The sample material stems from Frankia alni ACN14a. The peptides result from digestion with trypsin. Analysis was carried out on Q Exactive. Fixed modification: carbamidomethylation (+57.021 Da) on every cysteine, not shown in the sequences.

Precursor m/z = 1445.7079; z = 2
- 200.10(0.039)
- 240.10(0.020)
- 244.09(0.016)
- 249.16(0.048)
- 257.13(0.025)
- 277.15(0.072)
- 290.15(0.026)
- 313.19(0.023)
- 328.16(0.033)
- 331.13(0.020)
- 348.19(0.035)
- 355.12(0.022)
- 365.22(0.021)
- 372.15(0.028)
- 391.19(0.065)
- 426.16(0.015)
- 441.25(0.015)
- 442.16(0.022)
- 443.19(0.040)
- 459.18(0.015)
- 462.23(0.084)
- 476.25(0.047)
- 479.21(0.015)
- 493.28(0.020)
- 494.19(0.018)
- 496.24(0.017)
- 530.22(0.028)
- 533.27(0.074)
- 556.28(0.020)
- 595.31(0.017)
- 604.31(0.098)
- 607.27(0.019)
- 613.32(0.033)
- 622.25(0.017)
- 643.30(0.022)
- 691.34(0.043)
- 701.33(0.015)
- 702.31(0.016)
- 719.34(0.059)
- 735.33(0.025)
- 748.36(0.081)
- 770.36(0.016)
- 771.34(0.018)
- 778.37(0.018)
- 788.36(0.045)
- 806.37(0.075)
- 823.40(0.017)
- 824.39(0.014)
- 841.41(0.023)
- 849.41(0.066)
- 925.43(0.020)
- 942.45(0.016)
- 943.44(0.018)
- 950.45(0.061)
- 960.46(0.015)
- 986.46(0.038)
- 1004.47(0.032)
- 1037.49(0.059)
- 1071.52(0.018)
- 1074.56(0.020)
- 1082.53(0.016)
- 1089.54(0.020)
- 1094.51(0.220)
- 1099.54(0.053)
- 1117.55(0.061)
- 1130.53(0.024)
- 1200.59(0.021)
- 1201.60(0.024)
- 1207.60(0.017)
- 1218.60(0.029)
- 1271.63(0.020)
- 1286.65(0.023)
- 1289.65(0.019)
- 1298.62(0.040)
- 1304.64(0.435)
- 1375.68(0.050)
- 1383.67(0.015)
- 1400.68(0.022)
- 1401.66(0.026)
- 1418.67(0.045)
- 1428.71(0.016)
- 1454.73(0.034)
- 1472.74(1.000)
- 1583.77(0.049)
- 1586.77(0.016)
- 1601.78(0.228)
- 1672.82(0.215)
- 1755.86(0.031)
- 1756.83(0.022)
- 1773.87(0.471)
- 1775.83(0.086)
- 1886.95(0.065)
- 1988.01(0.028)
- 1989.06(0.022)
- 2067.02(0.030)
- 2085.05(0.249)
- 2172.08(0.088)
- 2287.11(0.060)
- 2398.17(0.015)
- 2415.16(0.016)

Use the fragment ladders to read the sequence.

The precursor, m/z 1445.7079 with charge state 2+, has neutral mass 2889.401 Da.

y series read C-terminus first; origin at water plus a proton (19.018):
y2 290.15: +271.13 = possibly D + R (order not shown)
y3 391.19: +101.04 = T
y4 462.23: +71.04 = A
y5 533.27: +71.04 = A
y7 691.34: +158.07 = possibly A + S, or G + T (order not shown)
y8 748.36: +57.02 = G
y9 849.41: +101.05 = T
y10 950.45: +101.04 = T
y11 1037.49: +87.04 = S
y12 1094.51: +57.02 = G
y13 1207.60: +113.09 = L/I
y14 1304.64: +97.04 = P
y15 1375.68: +71.04 = A
y16 1472.74: +97.06 = P
y17 1601.78: +129.04 = E
y18 1672.82: +71.04 = A
y19 1773.87: +101.05 = T
y20 1886.95: +113.08 = L/I
y21 1988.01: +101.06 = T
y22 2085.05: +97.04 = P
y23 2172.08: +87.03 = S
y25 2415.16: +243.08 = possibly D + Q, or E + N (order not shown)
Step from the final y ion to the whole peptide (MH+): 475.25 = residues left unassigned

b series, reading in from the N-terminus, initial value a proton (1.007):
b2 277.15: +276.14 = possibly L/I + Y (order not shown)
b3 348.19: +71.04 = A
b4 476.25: +128.06 = Q
b5 604.31: +128.06 = Q
b6 719.34: +115.03 = D
b7 806.37: +87.03 = S
b9 1004.47: +198.10 = possibly P + T (order not shown)
b10 1117.55: +113.08 = L/I
b11 1218.60: +101.05 = T
b12 1289.65: +71.05 = A
b(n) 1586.77: +297.12 = residues left unassigned
b(n) 2287.11: +700.34 = residues left unassigned

Joining the ladders at b 2287.11 and y 691.34: 87.03 = S
Joining the ladders at b 2287.11 and y 533.27: 71.04 = A

Putting the steps together: (276.14 Da)AQQDSPTLTAEPAPLGSTTGSAAAT(271.13 Da). This is not a full sequence. Leu and Ile weigh the same, so both are written L.

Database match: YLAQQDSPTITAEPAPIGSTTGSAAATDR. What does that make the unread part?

276.14: YL, 276.147 by calculation
271.13: DR, 271.128 by calculation
Peptide mass: 2889.399 Da (calculated).

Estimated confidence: almost certain, 99%
Interpreted peaks: 1472.74: y16; 1773.87: y19; 1304.64: y14; 2085.05: y22; 1601.78: y17; 1094.51: y12; 1672.82: y18; 604.31: b5; 2172.08: y23; 462.23: y4; 748.36: y8; 806.37: b7; 533.27: y5; 277.15: b2; 849.41: y9; 391.19: y3; 1886.95: y20; 950.45: y10; 1117.55: b10; 2287.11: b23; 1037.49: y11; 719.34: b6; 1099.54: b10-H2O; 1375.68: y15; 1583.77: y17-H2O; 249.16: a2; 476.25: b4; 788.36: b7-H2O; 1418.67: b13; 691.34: y7; 443.19: internal AQQD; 1298.62: y27-H2O(2+); 200.10: internal AQ; 986.46: b9-H2O; 348.19: b3; 1454.73: y16-H2O; 328.16: internal AQQ; 613.32: internal PTITAE; 1004.47: b9; 1755.86: y19-H2O; 2067.02: y22-H2O; 1218.60: b11; 372.15: internal QQD; 1988.01: y21; 290.15: y2; 1401.66: b13-NH3; 257.13: internal QQ; 1201.60: b11-H2O 13C; 313.19: internal LAQ; 1286.65: y14-H2O; 1400.68: b13-H2O; 1756.83: y19-NH3; 1200.59: b11-H2O; 331.13: internal QDS; 1271.63: b12-H2O; 1289.65: b12; 778.37: a7; 1207.60: y13; 1586.77: b15; 702.31: b6-NH3; 244.09: internal QD; 2415.16: y25; 2398.17: y25-NH3; 459.18: internal QQDS; 441.25: internal LAQQ; 701.33: b6-H2O